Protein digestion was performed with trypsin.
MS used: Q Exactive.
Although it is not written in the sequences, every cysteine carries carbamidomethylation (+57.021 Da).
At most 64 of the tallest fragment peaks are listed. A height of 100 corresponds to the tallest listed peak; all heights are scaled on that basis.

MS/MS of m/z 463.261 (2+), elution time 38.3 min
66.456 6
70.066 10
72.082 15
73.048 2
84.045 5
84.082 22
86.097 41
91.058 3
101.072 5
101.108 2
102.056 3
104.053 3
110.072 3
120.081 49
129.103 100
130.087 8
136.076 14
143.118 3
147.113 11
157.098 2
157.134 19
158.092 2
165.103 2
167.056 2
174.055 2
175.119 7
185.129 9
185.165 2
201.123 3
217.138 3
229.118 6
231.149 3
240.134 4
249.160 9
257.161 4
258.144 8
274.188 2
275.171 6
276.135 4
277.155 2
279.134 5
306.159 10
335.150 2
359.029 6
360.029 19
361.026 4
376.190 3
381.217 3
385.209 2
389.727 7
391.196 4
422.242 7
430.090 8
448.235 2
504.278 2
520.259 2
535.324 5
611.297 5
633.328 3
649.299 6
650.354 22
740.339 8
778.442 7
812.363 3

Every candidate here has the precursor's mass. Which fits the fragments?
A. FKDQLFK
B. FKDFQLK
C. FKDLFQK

Which one? C, FKDLFQK. Looking at matched b and y ions, we get 6 for A, 6 for B and 9 for C.

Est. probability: 0.99
Interpreted peaks:
ion	m/z
imm. Q-NH3	84.045
imm. K-NH3	84.082
imm. L/I	86.097
imm. Q	101.072
imm. K	101.108
imm. F	120.081
y1-H2O	129.103
y1-NH3	130.087
y1	147.113
y2-H2O	257.161
y2-NH3	258.144
y2	275.171
internal-DLF	376.190
y6-NH3++	381.217
y6++	389.727
b3	391.196
y3	422.242
b4	504.278
y4	535.324
b5-H2O	633.328
y5	650.354
y6	778.442